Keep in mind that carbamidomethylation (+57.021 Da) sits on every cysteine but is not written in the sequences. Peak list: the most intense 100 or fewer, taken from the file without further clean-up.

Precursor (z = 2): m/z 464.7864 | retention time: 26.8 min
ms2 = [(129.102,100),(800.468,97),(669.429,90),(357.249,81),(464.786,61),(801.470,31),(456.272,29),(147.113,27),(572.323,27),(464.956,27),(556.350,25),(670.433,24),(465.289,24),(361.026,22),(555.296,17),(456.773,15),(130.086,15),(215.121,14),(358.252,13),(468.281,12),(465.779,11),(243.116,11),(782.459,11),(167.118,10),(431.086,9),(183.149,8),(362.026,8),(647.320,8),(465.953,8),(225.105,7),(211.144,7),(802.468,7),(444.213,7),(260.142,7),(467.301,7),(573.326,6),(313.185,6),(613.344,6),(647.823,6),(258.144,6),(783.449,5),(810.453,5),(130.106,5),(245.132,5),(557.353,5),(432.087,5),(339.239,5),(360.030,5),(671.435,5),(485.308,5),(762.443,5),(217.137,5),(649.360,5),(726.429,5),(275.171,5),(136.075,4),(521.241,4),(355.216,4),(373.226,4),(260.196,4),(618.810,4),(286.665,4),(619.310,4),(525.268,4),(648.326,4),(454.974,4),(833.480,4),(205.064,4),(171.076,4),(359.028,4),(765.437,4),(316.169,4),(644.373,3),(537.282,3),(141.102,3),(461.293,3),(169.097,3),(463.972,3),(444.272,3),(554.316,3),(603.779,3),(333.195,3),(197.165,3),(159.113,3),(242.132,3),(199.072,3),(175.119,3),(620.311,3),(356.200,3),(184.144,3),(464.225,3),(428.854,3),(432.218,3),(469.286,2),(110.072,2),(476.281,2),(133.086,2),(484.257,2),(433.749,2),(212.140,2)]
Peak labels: [(147.113, "y1 +K"), (260.196, "y2 +L"), (357.249, "y3 +P"), (485.308, "y4 +Q"), (556.350, "y5 +A"), (669.429, "y6 +L"), (800.468, "y7 +M"), (260.142, "b2 +KM"), (373.226, "b3 +L"), (572.323, "b5 +AQ"), (286.665, "b5++"), (782.459, "b7 +PL"), (129.102, "y1-H2O"), (130.086, "y1-NH3"), (339.239, "y3-H2O"), (467.301, "y4-H2O"), (468.281, "y4-NH3"), (783.449, "y7-NH3"), (242.132, "b2-H2O"), (243.116, "b2-NH3"), (355.216, "b3-H2O"), (356.200, "b3-NH3"), (554.316, "b5-H2O"), (555.296, "b5-NH3"), (765.437, "b7-NH3"), (456.272, "prec-NH3++"), (464.786, "prec++"), (183.149, "int. PL-CO"), (211.144, "int. PL"), (217.137, "int. ML-CO"), (245.132, "int. ML"), (313.185, "int. LAQ"), (316.169, "int. MLA"), (130.106, "y1-H2O isotope"), (358.252, "y3 isotope"), (456.773, "prec-NH3++ isotope"), (465.289, "prec++ isotope"), (469.286, "y4-NH3 isotope"), (557.353, "y5 isotope"), (573.326, "b5 isotope"), (670.433, "y6 isotope"), (671.435, "y6 2nd isotope"), (801.470, "y7 isotope"), (802.468, "y7 2nd isotope")]
Peptide call: KMLAQPLK
Match confidence: secure
Alternatives: -
Modifications: none
Calculated mass: 927.5576 Da
Precursor error: +0.7 ppm
Explained intensity: 74%
Bonds covered: 7 of 7
Protein: Serine hydroxymethyltransferase, cytosolic (SHMT1, P34896)
Residues: 20-27
Protein's organism: Homo sapiens
Neutral mass: 927.558 Da
Stretches of unproven order: none

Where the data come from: Material from Homo sapiens was analysed. Method used for fragmentation: HCD.